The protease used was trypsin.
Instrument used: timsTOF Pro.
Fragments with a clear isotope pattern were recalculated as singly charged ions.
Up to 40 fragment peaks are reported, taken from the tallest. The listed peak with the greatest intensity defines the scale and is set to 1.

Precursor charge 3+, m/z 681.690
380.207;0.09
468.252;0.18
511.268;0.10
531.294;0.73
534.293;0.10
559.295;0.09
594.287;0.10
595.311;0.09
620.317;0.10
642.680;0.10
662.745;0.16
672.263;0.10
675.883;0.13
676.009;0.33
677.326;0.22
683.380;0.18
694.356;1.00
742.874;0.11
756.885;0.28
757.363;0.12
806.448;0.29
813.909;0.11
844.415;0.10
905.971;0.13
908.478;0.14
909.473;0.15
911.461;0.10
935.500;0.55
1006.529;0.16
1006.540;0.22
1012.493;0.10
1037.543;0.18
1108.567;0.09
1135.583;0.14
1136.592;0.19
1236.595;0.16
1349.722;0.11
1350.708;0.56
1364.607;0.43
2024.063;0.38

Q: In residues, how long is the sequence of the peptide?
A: Residue count: 16.

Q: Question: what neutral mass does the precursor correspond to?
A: In daltons, 2042.048, from (m/z − 1.00728) × 3.

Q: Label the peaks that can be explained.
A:
531.294,y4
694.356,y5 +Y
908.478,y6 +K[hydroxyisobutyryl]
1037.543,y7 +E
1108.567,y8 +A
1350.708,y10 +LE
806.448,b7
935.500,b8 +E
468.252,b8++
1006.529,b9 +A
1135.583,b10 +E
1349.722,b11 +K[hydroxyisobutyryl]
756.885,b12++ +Y
813.909,b13++ +N
677.326,y5-NH3
905.971,y14-NH3++
559.295,b10-H2O++
676.009,p-NH3+++
1136.592,b10 isotope

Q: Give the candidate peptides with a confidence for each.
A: SQQLHVLEAEK[hydroxyisobutyryl]YNEIR - 90%